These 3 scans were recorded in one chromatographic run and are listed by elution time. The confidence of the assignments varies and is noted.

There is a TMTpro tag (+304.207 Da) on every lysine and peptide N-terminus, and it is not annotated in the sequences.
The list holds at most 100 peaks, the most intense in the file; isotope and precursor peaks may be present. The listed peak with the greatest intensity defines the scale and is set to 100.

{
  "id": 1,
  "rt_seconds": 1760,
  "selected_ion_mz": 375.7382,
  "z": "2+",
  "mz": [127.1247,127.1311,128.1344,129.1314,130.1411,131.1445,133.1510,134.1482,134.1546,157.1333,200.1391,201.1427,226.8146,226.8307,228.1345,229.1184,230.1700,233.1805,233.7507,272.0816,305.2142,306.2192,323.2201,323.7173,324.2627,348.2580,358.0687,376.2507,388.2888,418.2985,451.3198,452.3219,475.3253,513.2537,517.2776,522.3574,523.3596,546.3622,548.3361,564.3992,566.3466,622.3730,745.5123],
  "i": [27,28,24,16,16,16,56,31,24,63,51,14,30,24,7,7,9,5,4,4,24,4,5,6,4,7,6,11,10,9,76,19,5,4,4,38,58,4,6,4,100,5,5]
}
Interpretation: not identified

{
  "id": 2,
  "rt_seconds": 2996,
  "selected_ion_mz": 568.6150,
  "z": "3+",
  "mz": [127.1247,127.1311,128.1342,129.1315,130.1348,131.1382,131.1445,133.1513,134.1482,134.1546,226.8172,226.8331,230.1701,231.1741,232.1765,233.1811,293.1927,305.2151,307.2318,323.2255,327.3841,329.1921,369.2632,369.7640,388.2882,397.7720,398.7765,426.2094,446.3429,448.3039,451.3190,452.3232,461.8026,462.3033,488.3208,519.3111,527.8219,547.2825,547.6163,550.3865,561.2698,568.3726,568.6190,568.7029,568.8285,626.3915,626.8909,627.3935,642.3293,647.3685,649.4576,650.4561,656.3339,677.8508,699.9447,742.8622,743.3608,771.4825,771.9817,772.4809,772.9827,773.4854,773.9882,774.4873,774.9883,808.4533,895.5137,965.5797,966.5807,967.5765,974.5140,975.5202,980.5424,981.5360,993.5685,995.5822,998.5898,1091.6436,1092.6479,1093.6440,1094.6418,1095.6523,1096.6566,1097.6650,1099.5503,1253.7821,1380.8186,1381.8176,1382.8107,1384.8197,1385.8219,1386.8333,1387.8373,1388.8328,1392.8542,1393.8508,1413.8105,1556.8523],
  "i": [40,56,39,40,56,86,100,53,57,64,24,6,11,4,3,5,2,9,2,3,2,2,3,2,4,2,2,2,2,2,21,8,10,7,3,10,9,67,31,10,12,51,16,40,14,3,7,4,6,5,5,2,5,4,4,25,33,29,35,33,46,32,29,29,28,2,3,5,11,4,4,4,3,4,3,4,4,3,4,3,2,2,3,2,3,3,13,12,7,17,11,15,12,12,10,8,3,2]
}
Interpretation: none found

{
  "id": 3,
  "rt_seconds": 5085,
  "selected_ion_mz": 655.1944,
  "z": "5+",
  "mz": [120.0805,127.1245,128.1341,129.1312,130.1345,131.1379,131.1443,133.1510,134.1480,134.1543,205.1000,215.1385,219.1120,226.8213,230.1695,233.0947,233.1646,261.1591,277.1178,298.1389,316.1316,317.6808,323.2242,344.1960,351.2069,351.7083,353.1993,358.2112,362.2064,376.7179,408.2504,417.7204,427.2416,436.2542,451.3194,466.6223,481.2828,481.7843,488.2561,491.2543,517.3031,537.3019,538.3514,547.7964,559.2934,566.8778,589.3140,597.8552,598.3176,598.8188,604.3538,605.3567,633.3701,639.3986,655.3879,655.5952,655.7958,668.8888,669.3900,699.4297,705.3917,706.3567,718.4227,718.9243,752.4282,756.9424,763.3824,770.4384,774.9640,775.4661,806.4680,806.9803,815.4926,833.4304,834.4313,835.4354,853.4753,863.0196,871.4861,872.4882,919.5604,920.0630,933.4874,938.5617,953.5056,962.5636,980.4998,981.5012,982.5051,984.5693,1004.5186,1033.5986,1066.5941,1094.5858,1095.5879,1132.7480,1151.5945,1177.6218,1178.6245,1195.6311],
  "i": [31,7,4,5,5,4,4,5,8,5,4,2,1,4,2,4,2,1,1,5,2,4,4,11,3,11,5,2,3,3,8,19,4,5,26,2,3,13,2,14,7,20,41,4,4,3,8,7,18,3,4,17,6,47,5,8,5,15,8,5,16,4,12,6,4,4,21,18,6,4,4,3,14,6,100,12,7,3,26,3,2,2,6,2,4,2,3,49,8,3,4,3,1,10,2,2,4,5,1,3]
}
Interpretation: not identified
Part of the spectrum fits: MTPAEFITMTSK (3+), giving 451.3194: y1 | 537.3019: b2 | 538.3514: y2 | 639.3986: y3 | 705.3917: b4 | 770.4384: y4 | 834.4313: b5 | 871.4861: y5 | 981.5012: b6 | 984.5693: y6 | 1094.5858: b7 | 1195.6311: b8

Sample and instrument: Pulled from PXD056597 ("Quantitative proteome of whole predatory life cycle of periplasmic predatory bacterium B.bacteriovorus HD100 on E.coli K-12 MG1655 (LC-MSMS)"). Sample source (organism): Bdellovibrio bacteriovorus HD100. Recorded for this sample: strain: HD100 and K-12 MG1655; material: cell pellet; genotype: wild type; medium: Ca/HEPES buffer. Proteolysis was carried out with trypsin. The experiment used Orbitrap Fusion Lumos as its mass spectrometer.